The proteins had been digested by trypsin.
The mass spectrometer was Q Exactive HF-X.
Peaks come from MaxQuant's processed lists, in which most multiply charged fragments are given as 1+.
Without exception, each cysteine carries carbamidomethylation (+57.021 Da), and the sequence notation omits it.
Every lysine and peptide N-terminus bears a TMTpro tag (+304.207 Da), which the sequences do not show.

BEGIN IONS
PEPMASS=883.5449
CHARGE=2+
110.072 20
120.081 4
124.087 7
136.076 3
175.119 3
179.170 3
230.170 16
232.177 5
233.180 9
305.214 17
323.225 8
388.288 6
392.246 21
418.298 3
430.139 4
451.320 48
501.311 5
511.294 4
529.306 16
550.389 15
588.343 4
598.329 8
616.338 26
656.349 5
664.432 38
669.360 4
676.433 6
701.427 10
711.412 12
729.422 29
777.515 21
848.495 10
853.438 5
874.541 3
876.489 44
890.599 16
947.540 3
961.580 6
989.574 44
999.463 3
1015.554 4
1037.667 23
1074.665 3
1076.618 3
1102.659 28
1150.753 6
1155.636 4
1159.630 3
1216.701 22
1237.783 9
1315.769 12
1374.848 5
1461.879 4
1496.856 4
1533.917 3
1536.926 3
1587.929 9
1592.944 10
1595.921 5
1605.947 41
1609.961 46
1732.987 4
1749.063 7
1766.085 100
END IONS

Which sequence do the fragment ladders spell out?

Taking the precursor at m/z 883.5449 with its charge of 2+, we get a neutral mass of 1765.075 Da.

We read the y series from the C-terminus, starting from water plus a proton (19.018):
y1 451.320: +432.302 = K(+304.21)
y2 550.389: +99.069 = V
y3 664.432: +114.043 = N
y4 777.515: +113.083 = L/I
y5 890.599: +113.084 = L/I
y6 1037.667: +147.068 = F
y7 1150.753: +113.086 = L/I
y8 1237.783: +87.030 = S
y9 1374.848: +137.065 = H
Subtracting the last y ion from MH+: 391.23 = S with the terminal +304.21

b ladder (N-terminus first), start = proton (1.007):
b1 392.246: +391.239 = S with the terminal +304.21
b2 529.306: +137.060 = H
b3 616.338: +87.032 = S
b4 729.422: +113.084 = L/I
b5 876.489: +147.067 = F
b6 989.574: +113.085 = L/I
b7 1102.659: +113.085 = L/I
b8 1216.701: +114.042 = N
b9 1315.769: +99.068 = V
MH+ minus water minus the last b ion: 432.30 = K(+304.21)

SHSIFLINVK is the matched peptide, and its calculated mass is 1765.075 Da. Note that the steps do not separate L from I.

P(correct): 99%
Ion assignments: imm(H) (110.072), imm(F) (120.081), tag ion (305.214), b1 (392.246), y1 (451.320), a2 (501.311), b2-H2O (511.294), b2 (529.306), y2 (550.389), a3 (588.343), b3-H2O (598.329), b3 (616.338), y3 (664.432), a4 (701.427), b4-H2O (711.412), b4 (729.422), y4 (777.515), a5 (848.495), p-H2O++ (874.541), b5 (876.489), y5 (890.599), a6 (961.580), b6 (989.574), y6 (1037.667), a7 (1074.665), b7 (1102.659), y7 (1150.753), b8 (1216.701), y8 (1237.783), b9 (1315.769), y9 (1374.848), p (1766.085)